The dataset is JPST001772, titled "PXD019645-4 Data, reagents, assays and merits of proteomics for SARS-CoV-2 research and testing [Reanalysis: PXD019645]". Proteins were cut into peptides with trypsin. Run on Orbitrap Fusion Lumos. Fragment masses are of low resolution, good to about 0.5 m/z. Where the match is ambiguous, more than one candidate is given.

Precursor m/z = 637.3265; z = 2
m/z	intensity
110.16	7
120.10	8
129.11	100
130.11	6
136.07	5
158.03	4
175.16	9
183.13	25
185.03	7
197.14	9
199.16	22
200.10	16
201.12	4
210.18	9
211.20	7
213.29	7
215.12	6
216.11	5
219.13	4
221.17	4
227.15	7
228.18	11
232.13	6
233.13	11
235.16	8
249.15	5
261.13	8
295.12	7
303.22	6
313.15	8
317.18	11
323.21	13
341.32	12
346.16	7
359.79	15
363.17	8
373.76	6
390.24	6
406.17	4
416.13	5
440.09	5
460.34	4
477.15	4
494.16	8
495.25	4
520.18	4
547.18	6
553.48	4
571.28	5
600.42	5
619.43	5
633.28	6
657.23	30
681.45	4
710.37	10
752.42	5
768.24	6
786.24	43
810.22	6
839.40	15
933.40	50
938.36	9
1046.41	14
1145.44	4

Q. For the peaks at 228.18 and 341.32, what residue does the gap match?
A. The spacing of 113.14 matches leucine or isoleucine (L/I), whose residue mass is 113.08.

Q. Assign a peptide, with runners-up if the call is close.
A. {"KVLFEYMMGR": "99%"}

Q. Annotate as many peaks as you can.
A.
933.40  y(7)
786.24  y(6)
657.23  y(5)
1046.41  y(8)
323.21  b(3)-H2O
341.32  b(3)
228.18  b(2)
175.16  y(1)
210.18  b(2)-H2O
494.16  y(4)
120.10  immonium F
313.15  a(3)
363.17  y(3)
346.16  y(3)-NH3
215.12  y(2)-NH3
768.24  y(6)-H2O
232.13  y(2)
136.07  immonium Y
600.42  b(5)-NH3
752.42  a(6)
460.34  a(4)
477.15  y(4)-NH3
1145.44  y(9)
158.03  y(1)-NH3

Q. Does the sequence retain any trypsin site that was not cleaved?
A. 1 in total, after K1.

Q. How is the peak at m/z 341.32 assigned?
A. The peak at m/z 341.32 is the ion b(3), which here means the first 3 residues (KVL), charge 1+.